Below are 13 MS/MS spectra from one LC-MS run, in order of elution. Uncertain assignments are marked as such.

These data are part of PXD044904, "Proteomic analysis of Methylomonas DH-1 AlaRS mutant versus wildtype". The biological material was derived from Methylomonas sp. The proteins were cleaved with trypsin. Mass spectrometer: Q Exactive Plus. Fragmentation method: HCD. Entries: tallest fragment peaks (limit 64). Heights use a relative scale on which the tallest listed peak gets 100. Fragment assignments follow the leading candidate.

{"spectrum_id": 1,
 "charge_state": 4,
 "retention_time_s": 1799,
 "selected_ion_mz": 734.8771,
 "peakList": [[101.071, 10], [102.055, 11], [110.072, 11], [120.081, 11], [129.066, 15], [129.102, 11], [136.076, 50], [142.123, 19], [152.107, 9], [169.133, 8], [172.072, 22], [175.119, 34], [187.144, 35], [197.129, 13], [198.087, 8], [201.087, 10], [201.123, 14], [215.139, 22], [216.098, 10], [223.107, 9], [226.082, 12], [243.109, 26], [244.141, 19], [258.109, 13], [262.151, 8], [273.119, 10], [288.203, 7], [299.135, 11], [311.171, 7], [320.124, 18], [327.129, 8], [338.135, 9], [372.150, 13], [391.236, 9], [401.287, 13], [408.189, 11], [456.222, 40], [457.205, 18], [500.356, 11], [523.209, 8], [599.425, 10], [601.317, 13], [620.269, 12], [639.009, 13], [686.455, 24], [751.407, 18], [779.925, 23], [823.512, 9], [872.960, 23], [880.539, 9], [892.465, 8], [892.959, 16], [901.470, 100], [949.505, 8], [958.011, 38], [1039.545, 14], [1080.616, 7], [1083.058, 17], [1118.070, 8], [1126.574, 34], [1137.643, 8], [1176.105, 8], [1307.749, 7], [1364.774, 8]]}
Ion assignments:
y1 175.119
y2 288.203
y3 401.287
y4 500.356
y5 599.425
y6 686.455
y7 823.512
y9 1080.616
y11 1307.749
y13 2+ 779.925
y15 2+ 872.960
y16 2+ 901.470
y16 3+ 601.317
y17 2+ 958.011
y17 3+ 639.009
y18 2+ 1039.545
y19 2+ 1083.058
y20 2+ 1126.574
y21 2+ 1176.105
b2 215.139
y16-H2O 2+ 892.465
y16-NH3 2+ 892.959
y17-NH3 2+ 949.505
y20-NH3 2+ 1118.070
b2-H2O 197.129
b3-H2O 311.171
a2 187.144
GA internal 129.066
NG internal 172.072
TN-H2O internal 198.087
AE internal 201.087
TN internal 216.098
NGA internal 243.109
QE internal 258.109
TNG internal 273.119
SSY-H2O internal 320.124
SSY internal 338.135
NGAE internal 372.150
immonium Q 101.071
immonium E 102.055
immonium H 110.072
immonium Y 136.076
Best hit: LTNGAEVSSYIGGEGH[Carbamidomethyl]NLQEHSVVLIR
Confidence: 40%
Other possibilities: LTNGAEVSSYIGGEGHNLQEH[Carbamidomethyl]SVVLIR [25%]
Precursor neutral mass: 2935.479 Da

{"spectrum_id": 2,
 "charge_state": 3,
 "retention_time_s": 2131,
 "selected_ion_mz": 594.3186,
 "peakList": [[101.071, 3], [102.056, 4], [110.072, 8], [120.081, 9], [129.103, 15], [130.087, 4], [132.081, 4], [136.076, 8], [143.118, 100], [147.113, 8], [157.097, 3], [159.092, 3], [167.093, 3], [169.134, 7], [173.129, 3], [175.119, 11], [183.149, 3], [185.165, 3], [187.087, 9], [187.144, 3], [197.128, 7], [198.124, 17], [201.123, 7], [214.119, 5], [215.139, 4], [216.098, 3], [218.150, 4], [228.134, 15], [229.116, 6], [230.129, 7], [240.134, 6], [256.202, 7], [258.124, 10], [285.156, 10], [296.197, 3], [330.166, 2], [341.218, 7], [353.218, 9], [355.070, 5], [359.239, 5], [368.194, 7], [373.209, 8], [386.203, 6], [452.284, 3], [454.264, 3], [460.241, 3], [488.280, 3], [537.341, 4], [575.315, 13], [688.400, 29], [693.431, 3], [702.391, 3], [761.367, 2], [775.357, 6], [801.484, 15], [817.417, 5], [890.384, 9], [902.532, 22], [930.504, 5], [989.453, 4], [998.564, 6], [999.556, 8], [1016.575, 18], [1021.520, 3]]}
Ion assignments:
y1 147.113
y3 373.209
y4 460.241
y7 775.357
y8 890.384
y9 989.453
b2 228.134
b3 341.218
b5 537.341
b7 693.431
y1-H2O 129.103
y1-NH3 130.087
a1 143.118
PVV internal 296.197
PVVG internal 353.218
PVVGV internal 452.284
immonium E 102.056
Best hit: [Carbamidomethyl]-LGIPVVGVVDSNNSPEK
Confidence: 75%
Precursor neutral mass: 1779.934 Da

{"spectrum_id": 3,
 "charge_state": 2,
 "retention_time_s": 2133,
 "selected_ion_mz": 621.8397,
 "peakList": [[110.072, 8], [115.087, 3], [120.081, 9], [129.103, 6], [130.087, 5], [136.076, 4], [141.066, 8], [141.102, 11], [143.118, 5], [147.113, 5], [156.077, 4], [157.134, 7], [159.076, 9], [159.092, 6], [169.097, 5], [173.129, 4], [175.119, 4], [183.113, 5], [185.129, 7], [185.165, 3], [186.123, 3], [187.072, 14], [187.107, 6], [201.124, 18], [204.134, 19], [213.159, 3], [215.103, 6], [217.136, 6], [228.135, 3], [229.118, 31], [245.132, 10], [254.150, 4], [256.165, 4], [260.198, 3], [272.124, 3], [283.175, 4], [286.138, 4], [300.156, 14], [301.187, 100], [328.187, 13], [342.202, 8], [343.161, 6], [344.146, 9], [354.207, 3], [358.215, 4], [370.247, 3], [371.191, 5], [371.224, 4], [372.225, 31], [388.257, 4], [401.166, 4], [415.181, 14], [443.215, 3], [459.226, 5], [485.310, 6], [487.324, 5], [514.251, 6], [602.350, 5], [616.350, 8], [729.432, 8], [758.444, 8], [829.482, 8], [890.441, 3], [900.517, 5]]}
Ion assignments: nothing assigned
Best hit: not identified
Precursor neutral mass: 1241.665 Da

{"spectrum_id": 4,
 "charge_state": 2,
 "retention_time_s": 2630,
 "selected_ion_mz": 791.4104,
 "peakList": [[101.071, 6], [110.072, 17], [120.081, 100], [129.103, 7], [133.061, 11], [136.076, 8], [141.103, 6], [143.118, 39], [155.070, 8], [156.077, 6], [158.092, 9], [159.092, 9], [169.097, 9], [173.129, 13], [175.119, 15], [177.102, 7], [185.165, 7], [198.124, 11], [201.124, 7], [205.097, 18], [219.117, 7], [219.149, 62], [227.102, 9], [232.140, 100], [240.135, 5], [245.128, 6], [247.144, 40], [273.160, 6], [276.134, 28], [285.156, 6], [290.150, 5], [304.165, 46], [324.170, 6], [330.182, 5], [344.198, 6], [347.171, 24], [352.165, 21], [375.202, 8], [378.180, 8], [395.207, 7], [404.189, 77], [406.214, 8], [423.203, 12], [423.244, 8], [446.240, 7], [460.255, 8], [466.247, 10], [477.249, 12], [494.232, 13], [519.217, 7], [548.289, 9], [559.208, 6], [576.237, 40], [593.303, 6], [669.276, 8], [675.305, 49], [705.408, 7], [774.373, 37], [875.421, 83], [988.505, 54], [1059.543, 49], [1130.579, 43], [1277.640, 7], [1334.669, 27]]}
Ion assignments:
y1 175.119
y2 232.140
y3 347.171
y4 404.189
y5 519.217
y6 576.237
y7 675.305
y8 774.373
y9 875.421
y10 988.505
y11 1059.543
y12 1130.579
y13 1277.640
y14 1334.669
b2 247.144
b3 304.165
b6 593.303
y1-NH3 158.092
y6-NH3 559.208
a2 219.149
TV-CO internal 173.129
FG-CO internal 177.102
TV internal 201.124
FG internal 205.097
GFA internal 276.134
FAA internal 290.150
FGF internal 352.165
FGFA internal 423.203
immonium F 120.081
Best hit: VFGFAALTVVGDGDGR with an M+1 precursor
Confidence: 99%
Elemental formula: C71H109N19O22 | Theoretical neutral mass: 1579.7995 Da | Backbone bonds with an ion: 14 of 15 | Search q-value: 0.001 | Precursor neutral mass: 1580.806 Da (M+1 peak)

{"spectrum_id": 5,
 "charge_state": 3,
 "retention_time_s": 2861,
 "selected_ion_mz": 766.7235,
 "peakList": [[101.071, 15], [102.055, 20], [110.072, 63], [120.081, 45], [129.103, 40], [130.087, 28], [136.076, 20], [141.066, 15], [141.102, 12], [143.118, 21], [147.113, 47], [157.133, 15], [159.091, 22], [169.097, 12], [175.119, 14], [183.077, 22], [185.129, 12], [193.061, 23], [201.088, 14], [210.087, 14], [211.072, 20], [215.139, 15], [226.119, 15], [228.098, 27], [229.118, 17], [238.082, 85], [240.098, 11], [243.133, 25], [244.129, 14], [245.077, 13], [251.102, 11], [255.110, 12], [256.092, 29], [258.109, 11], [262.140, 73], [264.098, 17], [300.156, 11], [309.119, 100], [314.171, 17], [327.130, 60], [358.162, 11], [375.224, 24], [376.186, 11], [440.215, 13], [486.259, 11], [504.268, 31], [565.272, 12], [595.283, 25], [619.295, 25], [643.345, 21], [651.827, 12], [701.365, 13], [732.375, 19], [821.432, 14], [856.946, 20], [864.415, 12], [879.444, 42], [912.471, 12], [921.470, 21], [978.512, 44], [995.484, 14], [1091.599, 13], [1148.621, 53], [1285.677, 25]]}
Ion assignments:
y1 147.113
y2 262.140
y3 375.224
y4 504.268
y5 619.295
y6 732.375
y7 879.444
y8 978.512
y9 1091.599
y10 1148.621
y11 1285.677
y11 2+ 643.345
y14 2+ 821.432
y15 2+ 856.946
y16 2+ 921.470
y1-H2O 129.103
y1-NH3 130.087
y2-H2O 244.129
y4-H2O 486.259
y16-H2O 2+ 912.471
b2-H2O 255.110
b2-NH3 256.092
b3-NH3 327.130
b4-NH3 440.215
b9-H2O 995.484
b11-H2O 2+ 595.283
b12-H2O 2+ 651.827
b13-H2O 2+ 701.365
AL-CO internal 157.133
EA-H2O internal 183.077
AL internal 185.129
EA internal 201.088
LE-CO internal 215.139
VE internal 229.118
EQ-H2O internal 240.098
LE internal 243.133
DE internal 245.077
EQ internal 258.109
EAV internal 300.156
ALE internal 314.171
LDE internal 358.162
FLD internal 376.186
immonium Q 101.071
immonium E 102.055
immonium H 110.072
immonium F 120.081
Best hit: [Carbamyl]-QTALEAVEQHGIVFLDEIDK
Confidence: 65%
Precursor neutral mass: 2297.149 Da

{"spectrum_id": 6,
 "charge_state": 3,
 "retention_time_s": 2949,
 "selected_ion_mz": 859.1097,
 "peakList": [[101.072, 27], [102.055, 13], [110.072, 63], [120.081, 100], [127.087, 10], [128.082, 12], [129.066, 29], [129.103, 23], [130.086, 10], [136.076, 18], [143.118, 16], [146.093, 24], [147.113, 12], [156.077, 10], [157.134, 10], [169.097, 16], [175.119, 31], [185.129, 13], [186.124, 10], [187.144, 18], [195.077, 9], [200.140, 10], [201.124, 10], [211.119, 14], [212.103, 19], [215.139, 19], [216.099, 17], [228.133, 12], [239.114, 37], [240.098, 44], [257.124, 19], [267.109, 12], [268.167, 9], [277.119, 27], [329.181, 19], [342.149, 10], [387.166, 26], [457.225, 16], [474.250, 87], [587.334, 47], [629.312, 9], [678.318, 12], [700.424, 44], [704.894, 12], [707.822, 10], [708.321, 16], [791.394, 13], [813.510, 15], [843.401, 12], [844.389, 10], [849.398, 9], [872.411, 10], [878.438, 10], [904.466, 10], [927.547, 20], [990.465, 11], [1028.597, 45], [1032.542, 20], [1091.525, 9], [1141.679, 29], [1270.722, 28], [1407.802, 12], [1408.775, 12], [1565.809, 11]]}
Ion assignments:
y1 147.113
y6 678.318
y7 791.394
y8 904.466
y10 1032.542
b2 185.129
y1-H2O 129.103
y1-NH3 130.086
a2 157.134
immonium Q 101.072
immonium E 102.055
Best hit: AIAQVGTISANSDESVGAIIAEAMEK
Confidence: 60%
Precursor neutral mass: 2574.307 Da

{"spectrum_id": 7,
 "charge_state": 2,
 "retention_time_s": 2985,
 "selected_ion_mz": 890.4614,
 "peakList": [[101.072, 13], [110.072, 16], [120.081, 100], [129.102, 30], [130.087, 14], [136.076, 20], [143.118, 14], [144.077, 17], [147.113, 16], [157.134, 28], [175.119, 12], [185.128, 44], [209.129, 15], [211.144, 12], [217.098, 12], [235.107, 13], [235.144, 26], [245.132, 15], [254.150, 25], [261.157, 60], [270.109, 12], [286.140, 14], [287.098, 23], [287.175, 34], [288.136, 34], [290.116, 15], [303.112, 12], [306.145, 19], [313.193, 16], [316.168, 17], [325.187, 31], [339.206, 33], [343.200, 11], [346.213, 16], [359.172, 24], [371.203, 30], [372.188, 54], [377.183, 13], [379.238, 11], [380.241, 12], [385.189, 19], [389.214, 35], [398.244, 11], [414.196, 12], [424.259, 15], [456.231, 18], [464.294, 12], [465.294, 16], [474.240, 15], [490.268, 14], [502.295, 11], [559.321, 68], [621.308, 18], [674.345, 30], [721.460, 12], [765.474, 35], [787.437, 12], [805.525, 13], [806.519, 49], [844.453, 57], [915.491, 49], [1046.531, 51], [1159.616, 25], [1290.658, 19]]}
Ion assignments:
y1 147.113
y2 261.157
y3 389.214
y4 502.295
y5 559.321
y6 674.345
y7 787.437
y8 844.453
y9 915.491
y10 1046.531
y11 1159.616
y12 1290.658
b2 185.128
b5 490.268
b6 621.308
y1-H2O 129.102
y1-NH3 130.087
y3-H2O 371.203
y3-NH3 372.188
a2 157.134
FS-H2O internal 217.098
FS internal 235.107
ML internal 245.132
GLD internal 286.140
AFS-H2O internal 288.136
SAM internal 290.116
AFS internal 306.145
AML internal 316.168
AFSA internal 377.183
DGIQ internal 414.196
immonium Q 101.072
immonium F 120.081
Best hit: LAFSAMLMAGLDGIQNK
Confidence: 99%
Elemental formula: C78H130N20O23S2 | Theoretical neutral mass: 1778.9059 Da | Backbone bonds with an ion: 13 of 16 | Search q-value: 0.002 | Precursor neutral mass: 1778.908 Da

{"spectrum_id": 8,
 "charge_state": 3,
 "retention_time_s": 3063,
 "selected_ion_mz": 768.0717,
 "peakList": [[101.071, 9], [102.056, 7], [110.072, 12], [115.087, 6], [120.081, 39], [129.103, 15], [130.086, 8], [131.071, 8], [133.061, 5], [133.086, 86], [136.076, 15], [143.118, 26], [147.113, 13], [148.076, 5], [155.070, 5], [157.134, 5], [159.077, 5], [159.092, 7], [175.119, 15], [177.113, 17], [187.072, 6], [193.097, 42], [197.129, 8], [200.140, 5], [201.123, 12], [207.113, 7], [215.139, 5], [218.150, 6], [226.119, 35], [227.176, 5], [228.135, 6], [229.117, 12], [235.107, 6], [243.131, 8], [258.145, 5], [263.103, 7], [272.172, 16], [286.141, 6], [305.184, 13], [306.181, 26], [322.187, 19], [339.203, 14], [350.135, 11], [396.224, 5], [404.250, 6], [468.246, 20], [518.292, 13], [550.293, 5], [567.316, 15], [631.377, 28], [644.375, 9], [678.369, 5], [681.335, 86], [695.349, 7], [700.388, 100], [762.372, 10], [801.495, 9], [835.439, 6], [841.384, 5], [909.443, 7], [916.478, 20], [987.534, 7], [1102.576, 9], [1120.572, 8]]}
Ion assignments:
y1 147.113
y2 218.150
y3 305.184
y4 404.250
y5 518.292
y6 631.377
y11 1102.576
b4 396.224
y1-H2O 129.103
y1-NH3 130.086
y2-H2O 200.140
y2-NH3 201.123
a2 143.118
immonium Q 101.071
immonium E 102.056
immonium F 120.081
Best hit: GIPQIEVSFDIDAN[Deamidated]GILNVSAK with an M+1 precursor
Confidence: 90%
Elemental formula: C102H165N25O35 | Theoretical neutral mass: 2300.1900 Da | Backbone bonds with an ion: 8 of 21 | Precursor neutral mass: 2301.193 Da (M+1 peak)

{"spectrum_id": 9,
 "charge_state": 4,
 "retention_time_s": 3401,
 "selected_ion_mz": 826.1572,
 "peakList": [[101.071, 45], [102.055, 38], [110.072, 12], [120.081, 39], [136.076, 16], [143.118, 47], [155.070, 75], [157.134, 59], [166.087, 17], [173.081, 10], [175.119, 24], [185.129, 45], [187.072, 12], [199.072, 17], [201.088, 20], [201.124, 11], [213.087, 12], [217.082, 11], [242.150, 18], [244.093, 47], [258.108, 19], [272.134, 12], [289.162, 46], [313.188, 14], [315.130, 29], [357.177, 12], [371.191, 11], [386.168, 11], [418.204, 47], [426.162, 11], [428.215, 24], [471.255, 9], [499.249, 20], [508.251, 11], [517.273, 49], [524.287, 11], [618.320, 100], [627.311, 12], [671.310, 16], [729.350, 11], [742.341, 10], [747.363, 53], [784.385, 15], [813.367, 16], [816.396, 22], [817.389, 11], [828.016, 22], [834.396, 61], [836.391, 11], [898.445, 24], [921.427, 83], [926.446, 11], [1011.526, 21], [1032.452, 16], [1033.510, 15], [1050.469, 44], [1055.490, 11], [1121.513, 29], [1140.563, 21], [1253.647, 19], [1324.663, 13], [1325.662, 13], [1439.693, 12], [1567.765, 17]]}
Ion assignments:
y1 175.119
y2 289.162
y3 418.204
y4 517.273
y5 618.320
y6 747.363
y7 834.396
y8 921.427
y9 1050.469
y10 1121.513
b2 185.129
b3 313.188
b4 428.215
b5 499.249
b7 627.311
b8 742.341
b9 813.367
b10 926.446
b11 1055.490
b20 2+ 1033.510
y2-NH3 272.134
y6-H2O 729.350
y7-H2O 816.396
y9-H2O 1032.452
a2 157.134
a5 471.255
DA internal 187.072
ES-H2O internal 199.072
AE internal 201.088
TV internal 201.124
ES internal 217.082
LQ internal 242.150
QD internal 244.093
ADA internal 258.108
QDA internal 315.130
LQD internal 357.177
ADAL internal 371.191
immonium Q 101.071
immonium E 102.055
immonium H 110.072
immonium Y 136.076
Best hit: ALQDAGADALELNIYHLAADIAESSETVENR with an M+2 precursor
Confidence: 99%
Elemental formula: C140H223N39O53 | Theoretical neutral mass: 3298.5953 Da | Backbone bonds with an ion: 20 of 30 | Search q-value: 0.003 | Precursor neutral mass: 3300.600 Da (M+2 peak)

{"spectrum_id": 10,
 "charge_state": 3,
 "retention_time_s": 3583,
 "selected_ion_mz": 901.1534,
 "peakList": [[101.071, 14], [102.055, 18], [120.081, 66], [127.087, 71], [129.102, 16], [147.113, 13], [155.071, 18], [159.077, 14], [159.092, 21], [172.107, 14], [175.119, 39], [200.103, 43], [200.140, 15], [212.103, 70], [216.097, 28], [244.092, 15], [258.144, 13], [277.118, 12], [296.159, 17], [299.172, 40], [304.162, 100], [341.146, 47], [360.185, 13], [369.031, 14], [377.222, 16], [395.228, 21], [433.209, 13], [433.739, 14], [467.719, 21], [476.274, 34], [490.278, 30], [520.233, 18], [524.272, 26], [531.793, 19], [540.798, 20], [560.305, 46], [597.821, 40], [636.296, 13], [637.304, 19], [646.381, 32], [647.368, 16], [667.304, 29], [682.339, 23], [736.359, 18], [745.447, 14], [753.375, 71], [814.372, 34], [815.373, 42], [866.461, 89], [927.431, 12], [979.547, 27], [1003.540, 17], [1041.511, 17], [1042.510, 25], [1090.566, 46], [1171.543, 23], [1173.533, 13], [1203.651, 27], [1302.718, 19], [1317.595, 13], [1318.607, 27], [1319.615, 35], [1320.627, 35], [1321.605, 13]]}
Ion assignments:
y1 147.113
y4 476.274
y6 646.381
y7 745.447
y9 1003.540
y10 1090.566
y11 1203.651
y12 1302.718
b2 200.140
y1-H2O 129.102
y2-H2O 258.144
immonium E 102.055
Best hit: KAMLEDIAVLTGGVVISEEVGLSLEK with an M+1 precursor
Confidence: 90%
Elemental formula: C119H206N28O40S | Theoretical neutral mass: 2699.4667 Da | Backbone bonds with an ion: 9 of 25 | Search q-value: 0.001 | Precursor neutral mass: 2700.438 Da (M+1 peak)

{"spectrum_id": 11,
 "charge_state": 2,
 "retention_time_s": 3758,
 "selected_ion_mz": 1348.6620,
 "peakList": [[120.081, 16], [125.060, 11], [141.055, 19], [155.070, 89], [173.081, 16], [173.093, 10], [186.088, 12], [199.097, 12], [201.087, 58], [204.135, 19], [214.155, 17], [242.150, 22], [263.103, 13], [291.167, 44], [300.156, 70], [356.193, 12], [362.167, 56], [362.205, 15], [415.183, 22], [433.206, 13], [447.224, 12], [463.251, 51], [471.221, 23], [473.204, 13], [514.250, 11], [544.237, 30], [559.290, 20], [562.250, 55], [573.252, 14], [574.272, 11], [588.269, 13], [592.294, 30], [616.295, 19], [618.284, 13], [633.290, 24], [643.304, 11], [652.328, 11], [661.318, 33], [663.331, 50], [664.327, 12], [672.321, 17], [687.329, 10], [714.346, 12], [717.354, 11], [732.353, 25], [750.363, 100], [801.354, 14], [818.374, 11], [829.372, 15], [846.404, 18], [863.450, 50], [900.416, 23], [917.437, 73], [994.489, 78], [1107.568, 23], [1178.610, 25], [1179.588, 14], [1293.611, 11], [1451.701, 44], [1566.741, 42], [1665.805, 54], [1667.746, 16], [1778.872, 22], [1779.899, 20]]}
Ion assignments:
y2 204.135
y3 291.167
y4 362.205
y5 463.251
y6 592.294
y7 663.331
y8 750.363
y9 863.450
y10 994.489
y11 1107.568
y12 1178.610
y15 1451.701
y16 1566.741
y17 1665.805
y18 1778.872
b2 201.087
b3 300.156
b4 447.224
b5 562.250
b6 661.318
b7 732.353
b8 846.404
b9 917.437
y15-H2O 2+ 717.354
b5-H2O 544.237
b6-H2O 643.304
b7-H2O 714.346
b8-NH3 829.372
b9-NH3 900.416
a2 173.093
AN internal 186.088
FD internal 263.103
VANA internal 356.193
FDVA internal 433.206
immonium F 120.081
Best hit: AEVFDVANAIVDGTDAIMLSAETASGK with an M+1 precursor
Confidence: 99%
Elemental formula: C115H187N29O43S | Theoretical neutral mass: 2694.3058 Da | Backbone bonds with an ion: 22 of 26 | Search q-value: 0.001 | Precursor neutral mass: 2695.309 Da (M+1 peak)

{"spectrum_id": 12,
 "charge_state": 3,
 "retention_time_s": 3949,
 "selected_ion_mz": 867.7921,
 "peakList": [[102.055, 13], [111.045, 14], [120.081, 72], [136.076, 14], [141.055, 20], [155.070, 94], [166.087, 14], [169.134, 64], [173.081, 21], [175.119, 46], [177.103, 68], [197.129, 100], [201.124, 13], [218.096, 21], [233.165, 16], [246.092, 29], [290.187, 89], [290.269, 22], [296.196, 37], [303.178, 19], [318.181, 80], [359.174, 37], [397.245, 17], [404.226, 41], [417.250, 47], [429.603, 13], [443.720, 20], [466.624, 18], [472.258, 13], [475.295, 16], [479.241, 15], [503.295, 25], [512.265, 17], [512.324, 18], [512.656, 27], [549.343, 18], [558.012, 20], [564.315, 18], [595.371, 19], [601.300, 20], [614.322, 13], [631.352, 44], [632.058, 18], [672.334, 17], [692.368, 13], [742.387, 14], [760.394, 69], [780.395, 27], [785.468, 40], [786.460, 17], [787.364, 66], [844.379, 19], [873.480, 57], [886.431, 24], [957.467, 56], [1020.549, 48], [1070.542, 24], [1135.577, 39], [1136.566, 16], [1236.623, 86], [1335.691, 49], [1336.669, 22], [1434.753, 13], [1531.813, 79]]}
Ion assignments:
y1 175.119
y2 303.178
y3 404.226
y4 503.295
y5 631.352
y6 760.394
y7 873.480
y8 1020.549
y9 1135.577
y10 1236.623
y11 1335.691
y12 1434.753
y13 1531.813
b2 246.092
b3 359.174
b4 472.258
b5 601.300
b6 672.334
b7 787.364
b8 886.431
b9 957.467
b10 1070.542
y5-NH3 614.322
y6-H2O 742.387
a2 218.096
PV-CO internal 169.134
PV internal 197.129
VT internal 201.124
PVV internal 296.196
PVVT internal 397.245
immonium E 102.055
immonium F 120.081
Best hit: [Carbamyl]-MALLEADVALPVVTDFIEQVTQR
Confidence: 45%
Precursor neutral mass: 2600.354 Da

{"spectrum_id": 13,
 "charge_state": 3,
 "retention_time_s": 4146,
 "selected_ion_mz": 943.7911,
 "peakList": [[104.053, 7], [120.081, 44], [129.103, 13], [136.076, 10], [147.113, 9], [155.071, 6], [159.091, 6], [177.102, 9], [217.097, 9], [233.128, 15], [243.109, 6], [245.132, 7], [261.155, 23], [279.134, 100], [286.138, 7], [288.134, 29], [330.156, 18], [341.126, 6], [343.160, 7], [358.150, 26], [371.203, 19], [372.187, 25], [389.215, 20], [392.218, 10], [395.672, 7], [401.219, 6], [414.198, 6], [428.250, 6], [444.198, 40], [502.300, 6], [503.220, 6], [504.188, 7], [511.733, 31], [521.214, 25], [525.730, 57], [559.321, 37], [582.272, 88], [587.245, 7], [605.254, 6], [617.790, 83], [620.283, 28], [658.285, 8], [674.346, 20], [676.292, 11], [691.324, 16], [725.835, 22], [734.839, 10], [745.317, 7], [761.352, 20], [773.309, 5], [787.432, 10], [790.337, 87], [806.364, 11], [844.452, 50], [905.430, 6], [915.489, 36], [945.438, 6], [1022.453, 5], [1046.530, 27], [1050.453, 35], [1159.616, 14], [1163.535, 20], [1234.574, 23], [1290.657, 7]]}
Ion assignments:
y1 147.113
y2 261.155
y3 389.215
y4 502.300
y5 559.321
y6 674.346
y7 787.432
y8 844.452
y9 915.489
y10 1046.530
y11 1159.616
y12 1290.657
b2 245.132
b5 605.254
b6 676.292
b7 790.337
b9 1050.453
b10 1163.535
b11 1234.574
y1-H2O 129.103
y3-H2O 371.203
y3-NH3 372.187
b5-H2O 587.245
b6-H2O 658.285
b7-NH3 773.309
a9 1022.453
QN internal 243.109
GLD internal 286.138
GLDG internal 343.160
DGIQ internal 414.198
immonium M 104.053
immonium F 120.081
immonium Y 136.076
Best hit: FPD[Carbamidomethyl]STANPYLAFSAMLMAGLDGIQNK
Confidence: 30%
Other possibilities: [Carbamidomethyl]-FPDSTANPYLAFSAMLMAGLDGIQNK [5%]
Precursor neutral mass: 2828.351 Da